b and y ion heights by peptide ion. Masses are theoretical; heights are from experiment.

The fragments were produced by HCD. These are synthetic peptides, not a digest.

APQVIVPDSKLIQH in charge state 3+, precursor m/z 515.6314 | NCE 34
156.077	68	y1
169.097	19	b2
255.655	1	y4^2
284.135	12	y2
297.156	14	b3
319.703	7	y5^2
363.219	47	y6^2
396.224	21	b4
397.219	20	y3
420.732	3	y7^2
469.259	100	y8^2
509.308	12	b5
510.303	35	y4
518.793	20	y9^2
575.335	3	y10^2
608.377	8	b6
624.869	8	y11^2
638.398	5	y5
688.898	3	y12^2
725.430	16	y6
737.425	2	y13^2
820.456	1	b8
840.457	10	y7
907.488	1	b9
937.510	65	y8
1036.579	10	y9
1149.663	5	y10

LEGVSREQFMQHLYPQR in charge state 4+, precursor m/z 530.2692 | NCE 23
175.119	1	y1
243.134	16	b2
300.155	1	b3
399.224	1	b4
400.230	2	y3
407.222	1	y6^2
481.566	1	b12^3
519.261	1	b13^3
536.771	1	y8^2
544.940	1	y12^3
563.294	3	y4
573.951	7	y13^3
606.974	2	y14^3
610.306	1	y9^2
625.981	100	y15^3
668.995	30	y16^3
674.335	1	y10^2
676.378	2	y5
721.846	1	b12^2
738.856	1	y11^2
813.437	1	y6
860.423	1	y13^2

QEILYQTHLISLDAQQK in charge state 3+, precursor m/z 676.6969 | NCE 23
258.108	17	b2
371.193	4	b3
395.209	2	y7^2
474.267	10	y4
484.277	3	b4
563.798	3	b9^2
576.822	7	y10^2
589.294	11	y5
620.340	4	b10^2
627.346	14	y11^2
691.375	35	y12^2
702.378	9	y6
772.907	100	y13^2
789.410	37	y7
829.449	63	y14^2
885.991	36	y15^2
902.494	18	y8
1015.578	8	y9

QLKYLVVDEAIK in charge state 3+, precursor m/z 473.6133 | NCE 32
147.113	22	y1
242.150	4	b2
260.197	25	y2
331.234	20	y3
337.690	4	y6^2
370.245	4	b3
373.234	1	b6^2
533.308	12	b4
575.304	85	y5
646.392	29	b5
674.372	100	y6
745.461	9	b6
773.440	23	y7
886.524	4	y8
1049.588	4	y9

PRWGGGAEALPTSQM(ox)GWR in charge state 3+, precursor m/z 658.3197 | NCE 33
175.119	6	y1
254.161	7	b2
306.156	1	b6^2
341.675	13	b7^2
347.160	1	y5^2
361.198	2	y2
390.677	1	y6^2
406.196	54	b8^2
418.220	8	y3
440.240	2	b3
441.200	2	y7^2
441.714	63	b9^2
489.727	72	y8^2
497.262	2	b4
498.257	2	b10^2
546.269	3	y9^2
546.783	2	b11^2
554.283	3	b5
565.255	6	y4
611.305	9	b6
682.342	19	b7
693.314	5	y5
780.346	21	y6
811.385	50	b8
881.393	21	y7
882.422	100	b9
978.446	90	y8
995.506	38	b10
1091.530	2	y9
1162.567	1	y10

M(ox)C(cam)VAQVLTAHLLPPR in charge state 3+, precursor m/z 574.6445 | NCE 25
175.119	2	y1
308.073	32	b2
366.729	8	y6^2
369.224	30	y3
402.248	4	y7^2
407.142	28	b3
452.772	12	y8^2
478.179	4	b4
482.309	16	y4
509.314	16	y9^2
558.848	25	y10^2
564.270	9	b10^2
595.393	12	y5
606.237	2	b5
620.812	12	b11^2
622.877	22	y11^2
658.396	100	y12^2
677.354	5	b12^2
705.306	3	b6
707.930	70	y13^2
732.452	8	y6
787.945	13	y14^2
803.489	4	y7
818.390	2	b7
904.536	8	y8
1017.620	4	y9
1116.689	2	y10

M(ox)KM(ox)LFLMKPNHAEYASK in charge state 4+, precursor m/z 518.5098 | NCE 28
147.113	70	y1
234.145	27	y2
276.138	13	b2
305.182	12	y3
403.196	12	y7^2
463.571	12	y12^3
468.245	28	y4
468.571	28	b11^3
492.250	16	b12^3
508.743	100	y9^2
535.265	35	b13^3
536.257	26	b4
572.791	46	y10^2
589.619	16	b14^3
597.288	54	y5
599.301	38	y15^3
613.298	16	b15^3
633.824	13	b10^2
638.311	66	y11^2
668.325	57	y6
683.326	43	b5
694.853	68	y12^2
702.353	26	b11^2
768.387	26	y13^2
796.410	21	b6
805.384	15	y7
919.427	15	y8
919.444	15	b15^2
1016.480	40	y9

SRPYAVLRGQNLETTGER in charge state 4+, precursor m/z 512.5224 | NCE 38
175.119	63	y1
181.095	4	y3^2
244.140	11	b2
304.162	7	y2
361.183	19	y3
462.231	17	y4
472.277	8	b8^2
563.278	52	y5
564.817	33	b10^2
575.294	27	b5
621.839	100	b11^2
678.381	9	b12^2
692.321	20	y6

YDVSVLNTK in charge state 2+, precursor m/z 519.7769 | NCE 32
147.113	4	y1
248.160	13	y2
279.098	93	b2
287.682	1	y5^2
362.203	29	y3
378.166	6	b3
380.732	2	y7^2
465.198	3	b4
475.287	38	y4
574.356	28	y5
661.388	100	y6
760.456	73	y7
875.483	42	y8

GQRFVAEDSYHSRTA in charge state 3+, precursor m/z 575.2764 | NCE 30
191.103	6	y2
286.151	70	y5^2
342.188	6	b3
347.204	7	y3
367.683	27	y6^2
394.706	7	b7^2
411.199	46	y7^2
434.236	86	y4
452.220	7	b8^2
468.712	32	y8^2
495.736	13	b9^2
571.295	100	y5
588.325	21	b5
645.797	9	b11^2
659.362	25	b6
691.820	6	y12^2
734.358	19	y6
788.405	21	b7
821.390	13	y7
903.432	43	b8
936.417	15	y8
990.464	32	b9
1153.527	22	b10

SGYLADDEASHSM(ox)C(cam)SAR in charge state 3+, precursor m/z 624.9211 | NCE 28
145.061	2	b2
175.119	2	y1
308.124	36	b3
333.188	1	y3
421.208	6	b4
432.676	2	y7^2
476.192	3	y8^2
492.245	3	b5
493.219	1	y4
511.711	4	y9^2
576.232	5	y10^2
607.272	1	b6
633.746	11	y11^2
640.254	1	y5
691.259	39	y12^2
726.778	100	y13^2
727.286	65	y6
783.320	50	y14^2
864.345	3	y7
864.851	5	y15^2
893.362	2	y16^2
951.377	3	y8
1022.414	1	y9

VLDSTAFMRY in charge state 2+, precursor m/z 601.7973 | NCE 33
182.081	10	y1
213.160	21	b2
328.187	10	b3
338.182	4	y2
415.219	1	b4
469.223	7	y3
516.266	1	b5
587.304	1	b6
616.291	20	y4
687.328	27	y5
788.376	19	y6
875.408	44	y7
990.435	100	y8
1103.519	16	y9